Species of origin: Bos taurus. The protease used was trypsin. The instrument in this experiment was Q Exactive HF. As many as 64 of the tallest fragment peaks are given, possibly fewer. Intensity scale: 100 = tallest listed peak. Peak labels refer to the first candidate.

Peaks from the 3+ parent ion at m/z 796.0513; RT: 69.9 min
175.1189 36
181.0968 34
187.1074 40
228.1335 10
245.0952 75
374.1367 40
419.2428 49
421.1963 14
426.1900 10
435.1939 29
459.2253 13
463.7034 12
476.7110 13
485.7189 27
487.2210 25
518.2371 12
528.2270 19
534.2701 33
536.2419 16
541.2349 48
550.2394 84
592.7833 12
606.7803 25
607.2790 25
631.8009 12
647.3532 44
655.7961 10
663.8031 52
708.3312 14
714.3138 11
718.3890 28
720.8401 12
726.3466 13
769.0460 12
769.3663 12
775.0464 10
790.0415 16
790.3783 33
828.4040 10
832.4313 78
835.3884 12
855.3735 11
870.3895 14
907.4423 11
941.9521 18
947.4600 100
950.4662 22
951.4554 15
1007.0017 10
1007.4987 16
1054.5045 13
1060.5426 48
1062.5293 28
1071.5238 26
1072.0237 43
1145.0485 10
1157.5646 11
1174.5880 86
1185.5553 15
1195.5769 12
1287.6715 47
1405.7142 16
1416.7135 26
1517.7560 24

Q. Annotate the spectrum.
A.
175.1189	y1
181.0968	b2-CH4SO
228.1335	int(IN)
245.0952	b2
374.1367	b3
419.2428	y3
426.1900	b8-H2O++
435.1939	b8++
459.2253	a4
476.7110	b9-H2O++
485.7189	b9++
487.2210	b4
534.2701	y4
541.2349	b10-H2O++
550.2394	b10++
606.7803	b11++
607.2790	b11++ 13C
647.3532	y5
663.8031	b12++
714.3138	b7-H2O
718.3890	y6
790.0415	p-H2O+++
790.3783	p-NH3+++
832.4313	y7
870.3895	b16++
941.9521	y17-NH3++
947.4600	y8
950.4662	y17++
1007.0017	y18++
1007.4987	y18++ 13C
1060.5426	y9
1062.5293	y19-H2O++
1071.5238	y19++
1072.0237	y19++ 13C
1145.0485	y20++
1157.5646	y10-NH3
1174.5880	y10
1287.6715	y11
1416.7135	y12
1517.7560	y13

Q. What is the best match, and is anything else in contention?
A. PM(ox)EISGTHTEINLDNAIDMIR (prob. 0.95)